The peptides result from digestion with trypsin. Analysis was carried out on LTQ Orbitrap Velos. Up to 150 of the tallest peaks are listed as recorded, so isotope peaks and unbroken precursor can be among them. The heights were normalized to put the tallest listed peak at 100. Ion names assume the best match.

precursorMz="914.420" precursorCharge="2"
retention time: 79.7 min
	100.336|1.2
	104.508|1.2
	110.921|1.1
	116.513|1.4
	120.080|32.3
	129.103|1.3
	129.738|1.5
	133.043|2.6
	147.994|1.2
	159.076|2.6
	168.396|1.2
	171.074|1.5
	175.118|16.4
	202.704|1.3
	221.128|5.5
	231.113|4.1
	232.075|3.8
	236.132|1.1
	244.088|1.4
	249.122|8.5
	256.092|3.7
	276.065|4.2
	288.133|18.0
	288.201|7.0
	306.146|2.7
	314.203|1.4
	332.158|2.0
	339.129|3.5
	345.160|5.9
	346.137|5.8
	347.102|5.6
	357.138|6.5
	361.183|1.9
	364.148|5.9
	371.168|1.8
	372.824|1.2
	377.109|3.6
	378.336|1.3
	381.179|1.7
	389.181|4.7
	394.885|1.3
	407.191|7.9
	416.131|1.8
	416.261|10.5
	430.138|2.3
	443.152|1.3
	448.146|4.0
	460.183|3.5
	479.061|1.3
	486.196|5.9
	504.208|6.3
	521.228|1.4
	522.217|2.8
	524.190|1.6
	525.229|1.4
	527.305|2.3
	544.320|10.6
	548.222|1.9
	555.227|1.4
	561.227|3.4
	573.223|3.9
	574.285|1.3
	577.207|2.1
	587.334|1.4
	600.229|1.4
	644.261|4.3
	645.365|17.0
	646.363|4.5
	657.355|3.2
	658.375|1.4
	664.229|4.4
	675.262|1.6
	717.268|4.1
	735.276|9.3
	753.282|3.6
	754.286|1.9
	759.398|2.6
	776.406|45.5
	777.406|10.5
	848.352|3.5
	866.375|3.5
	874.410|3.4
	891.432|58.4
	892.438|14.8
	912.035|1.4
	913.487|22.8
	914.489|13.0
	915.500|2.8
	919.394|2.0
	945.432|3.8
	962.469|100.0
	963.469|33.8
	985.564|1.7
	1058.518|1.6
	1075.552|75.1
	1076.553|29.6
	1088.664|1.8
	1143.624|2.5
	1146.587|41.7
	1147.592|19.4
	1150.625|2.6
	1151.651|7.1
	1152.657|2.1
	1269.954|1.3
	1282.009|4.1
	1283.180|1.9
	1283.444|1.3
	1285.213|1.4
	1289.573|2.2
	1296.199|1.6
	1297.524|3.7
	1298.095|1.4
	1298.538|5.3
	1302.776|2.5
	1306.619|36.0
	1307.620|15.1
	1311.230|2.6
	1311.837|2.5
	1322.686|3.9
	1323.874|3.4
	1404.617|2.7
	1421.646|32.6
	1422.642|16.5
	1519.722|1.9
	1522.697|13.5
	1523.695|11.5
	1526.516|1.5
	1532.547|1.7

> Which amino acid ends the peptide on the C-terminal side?
It is arginine (R).

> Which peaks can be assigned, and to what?
175.118 y(1)
288.201 y(2)
416.261 y(3)
891.432 y(7)
962.469 y(8)
1075.552 y(9)
1146.587 y(10)
1306.619 y(11)
1421.646 y(12)
1522.697 y(13)
159.076 b(2)
306.146 b(3)
407.191 b(4)
522.217 b(5)
753.282 b(7)
866.375 b(8)
874.410 y(7)-NH3
945.432 y(8)-NH3
1058.518 y(9)-NH3
1404.617 y(12)-NH3
288.133 b(3)-H2O
389.181 b(4)-H2O
504.208 b(5)-H2O
735.276 b(7)-H2O
848.352 b(8)-H2O
919.394 b(9)-H2O
221.128 internal TF-CO
231.113 internal TF-H2O
232.075 internal C(+57.02)A
249.122 internal TF
276.065 internal DC(+57.02)
345.160 internal C(+57.02)AL
346.137 internal FTD-H2O
347.102 internal DC(+57.02)A
364.148 internal FTD
377.109 internal TDC(+57.02)
448.146 internal TDC(+57.02)A
460.183 internal DC(+57.02)AL
120.080 immonium F
133.043 immonium C(cam)
754.286 b(7) M+1
892.438 y(7) M+1
963.469 y(8) M+1
1076.553 y(9) M+1
1147.592 y(10) M+1
1307.620 y(11) M+1
1422.642 y(12) M+1
1523.695 y(13) M+1

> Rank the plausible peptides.
GTFTDC(+57.02)ALANMTEQIR
Posterior probability: 0.99

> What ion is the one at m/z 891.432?
At m/z 891.432: y(7), corresponding to the last 7 residues (NMTEQIR), charge 1+.

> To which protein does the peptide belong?
Collagen alpha-2(VI) chain (COL6A2, P12110), residues 131 to 146.

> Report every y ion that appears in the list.
y1, y2, y3, y7, y8, y9, y10, y11, y12 and y13.

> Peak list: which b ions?
b2, b3, b4, b5, b7 and b8.